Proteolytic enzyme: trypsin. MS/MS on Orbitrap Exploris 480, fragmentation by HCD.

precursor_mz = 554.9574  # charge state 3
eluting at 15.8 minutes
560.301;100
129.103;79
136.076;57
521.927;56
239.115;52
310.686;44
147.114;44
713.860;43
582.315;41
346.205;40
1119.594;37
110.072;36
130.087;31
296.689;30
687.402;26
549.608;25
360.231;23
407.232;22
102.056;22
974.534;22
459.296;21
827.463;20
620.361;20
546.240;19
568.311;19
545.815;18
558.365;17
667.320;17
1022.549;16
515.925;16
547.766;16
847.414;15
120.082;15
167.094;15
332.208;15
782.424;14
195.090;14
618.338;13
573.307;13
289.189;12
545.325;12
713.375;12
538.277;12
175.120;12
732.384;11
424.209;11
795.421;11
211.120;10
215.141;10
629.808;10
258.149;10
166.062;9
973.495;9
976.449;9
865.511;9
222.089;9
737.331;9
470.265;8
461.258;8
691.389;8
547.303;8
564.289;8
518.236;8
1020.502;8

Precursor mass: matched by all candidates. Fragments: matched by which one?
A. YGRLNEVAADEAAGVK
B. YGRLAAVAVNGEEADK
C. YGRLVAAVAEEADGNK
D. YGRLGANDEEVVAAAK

D - YGRLGANDEEVVAAAK. Matching the b and y ions to the spectrum gives 1 for A, 2 for B, 1 for C and 12 for D.

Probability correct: 0.99
Marked peaks: y1 +K (147.11), y3 +AA (289.19), y4 +A (360.23), y5 +V (459.30), y6 +V (558.37), y7 +E (687.40), b5 (547.30), b6 +A (618.34), b7 +N (732.38), b8 +D (847.41), b8^2 (424.21), b9 +E (976.45), y1-H2O (129.10), y1-NH3 (130.09), y14-NH3^2 (713.38), immonium E (102.06), immonium Y (136.08)